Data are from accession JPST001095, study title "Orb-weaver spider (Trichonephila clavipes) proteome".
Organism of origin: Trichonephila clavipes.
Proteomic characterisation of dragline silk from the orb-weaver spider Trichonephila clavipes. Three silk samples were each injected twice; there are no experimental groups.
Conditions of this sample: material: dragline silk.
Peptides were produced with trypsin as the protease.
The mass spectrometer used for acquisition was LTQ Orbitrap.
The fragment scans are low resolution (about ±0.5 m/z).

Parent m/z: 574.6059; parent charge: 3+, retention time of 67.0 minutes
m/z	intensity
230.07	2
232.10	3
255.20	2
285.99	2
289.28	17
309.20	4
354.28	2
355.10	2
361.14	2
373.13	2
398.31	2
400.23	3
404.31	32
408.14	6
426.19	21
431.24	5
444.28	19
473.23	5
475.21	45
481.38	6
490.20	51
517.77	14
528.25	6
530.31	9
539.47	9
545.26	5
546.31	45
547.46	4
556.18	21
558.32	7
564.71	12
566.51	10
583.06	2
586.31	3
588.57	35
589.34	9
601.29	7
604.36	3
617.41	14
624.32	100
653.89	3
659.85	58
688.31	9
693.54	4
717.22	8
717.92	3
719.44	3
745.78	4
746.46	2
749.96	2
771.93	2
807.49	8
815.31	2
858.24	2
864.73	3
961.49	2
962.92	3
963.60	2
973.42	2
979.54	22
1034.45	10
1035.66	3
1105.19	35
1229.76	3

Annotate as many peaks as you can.
232.10 [y2], 289.28 [y3], 309.20 [y7(2+)], 404.31 [y4], 475.21 [y5], 517.77 [b12(2+)], 528.25 [y6-H2O], 546.31 [y6], 547.46 [y6 isotope], 588.57 [b14(2+)], 617.41 [y7], 624.32 [b15(2+)], 659.85 [b16(2+)], 688.31 [y8], 717.22 [b17(2+)], 1034.45 [b12]

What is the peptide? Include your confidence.
RGYGGDSGAAAAAAAADGGR
Posterior probability: 99%
Competing matches: none close

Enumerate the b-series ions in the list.
b12, b14, b15, b16 and b17.

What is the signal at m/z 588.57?
Ion: b14(2+). m/z: 588.57. Corresponds to the first 14 residues (RGYGGDSGAAAAAA), charge 2+.

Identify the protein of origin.
Major ampullate spidroin 3C variant 1 (MaSp3C1, A0A8X7BMM6), residues 395 to 414.